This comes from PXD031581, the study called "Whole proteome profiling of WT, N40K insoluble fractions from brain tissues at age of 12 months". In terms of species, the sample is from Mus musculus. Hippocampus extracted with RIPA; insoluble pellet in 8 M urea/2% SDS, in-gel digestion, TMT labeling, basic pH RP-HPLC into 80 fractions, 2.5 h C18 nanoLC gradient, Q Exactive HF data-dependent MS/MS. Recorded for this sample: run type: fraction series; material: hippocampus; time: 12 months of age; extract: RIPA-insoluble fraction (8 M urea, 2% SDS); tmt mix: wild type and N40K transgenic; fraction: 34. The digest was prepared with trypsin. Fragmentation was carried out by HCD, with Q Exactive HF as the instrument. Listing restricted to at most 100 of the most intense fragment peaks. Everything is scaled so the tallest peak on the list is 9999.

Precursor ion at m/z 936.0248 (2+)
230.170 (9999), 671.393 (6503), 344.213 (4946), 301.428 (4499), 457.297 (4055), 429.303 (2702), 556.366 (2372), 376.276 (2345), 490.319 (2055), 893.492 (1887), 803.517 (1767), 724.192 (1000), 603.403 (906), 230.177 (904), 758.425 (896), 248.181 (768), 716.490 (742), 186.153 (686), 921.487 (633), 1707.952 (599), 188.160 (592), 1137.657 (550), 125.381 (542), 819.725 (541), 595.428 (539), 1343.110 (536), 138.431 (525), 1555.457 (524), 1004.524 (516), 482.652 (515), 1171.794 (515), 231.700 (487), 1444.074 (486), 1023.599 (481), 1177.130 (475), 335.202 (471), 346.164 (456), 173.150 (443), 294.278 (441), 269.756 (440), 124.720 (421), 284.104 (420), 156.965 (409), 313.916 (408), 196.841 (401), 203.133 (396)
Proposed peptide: (+229.16)-NLVDSYM(+15.99)SIINK(+229.16)
Conf.: high, 99%
Mods: a TMT 6/10/11-plex tag on the N-terminus, oxidation on M7 and a TMT 6/10/11-plex tag on K12
Elemental formula: C77[13C]8H141N17[15N]2O25S
Calculated monoisotopic mass: 1870.0276 Da
Mass error: +4.0 ppm
Matched intensity: 67%
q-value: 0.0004
From protein: Dynamin-3 (Dnm3, Q8BZ98)
Precursor neutral mass: 1870.035 Da
Order not shown by the fragments: none
Matched peaks: 376.276 = y1 | 490.319 = y2 | 603.403 = y3 | 716.490 = y4 | 803.517 = y5 | 344.213 = b1 | 457.297 = b2 | 556.366 = b3 | 671.393 = b4 | 758.425 = b5 | 921.487 = b6 | 1004.524 = b7-CH4SO | 429.303 = a2 | 893.492 = a6 | 230.170 = cleaved tag